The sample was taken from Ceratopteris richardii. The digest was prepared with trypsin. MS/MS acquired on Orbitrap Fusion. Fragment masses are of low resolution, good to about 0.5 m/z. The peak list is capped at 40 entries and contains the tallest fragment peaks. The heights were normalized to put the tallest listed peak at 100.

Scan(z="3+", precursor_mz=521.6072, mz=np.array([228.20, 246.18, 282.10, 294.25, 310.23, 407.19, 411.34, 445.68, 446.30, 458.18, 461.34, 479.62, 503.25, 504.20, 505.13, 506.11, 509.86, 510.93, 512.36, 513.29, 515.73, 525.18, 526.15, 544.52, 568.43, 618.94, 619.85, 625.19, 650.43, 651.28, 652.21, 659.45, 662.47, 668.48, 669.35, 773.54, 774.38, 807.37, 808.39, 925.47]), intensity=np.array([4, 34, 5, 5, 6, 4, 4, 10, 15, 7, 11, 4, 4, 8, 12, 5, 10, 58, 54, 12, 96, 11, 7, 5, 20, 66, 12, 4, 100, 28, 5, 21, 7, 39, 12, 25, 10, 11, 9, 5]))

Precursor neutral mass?
Applying (m/z − 1.00728) × 3 yields 1561.800 Da.

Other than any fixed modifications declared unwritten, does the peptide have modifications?
No modification to report.

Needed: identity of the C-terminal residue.
Lysine, symbol K.

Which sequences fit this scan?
{"QVVTDVGKDYPDVK": 0.99}

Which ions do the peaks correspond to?
y2	246.18
b3-NH3	310.23
b4-NH3	411.34
y12^3	446.30
y4	458.18
y8^2	461.34
y9^2	510.93
precursor-H2O^3	515.73
b5-H2O	525.18
y10^2	568.43
y11^2	618.94
b12-H2O^2	650.43
b12^2 or y12-H2O^2	659.45
y12^2	668.48
b9-NH3	925.47

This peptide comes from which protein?
3-isopropylmalate dehydrogenase (KP509_37G068000, A0A8T2Q8P5), residues 268 to 281.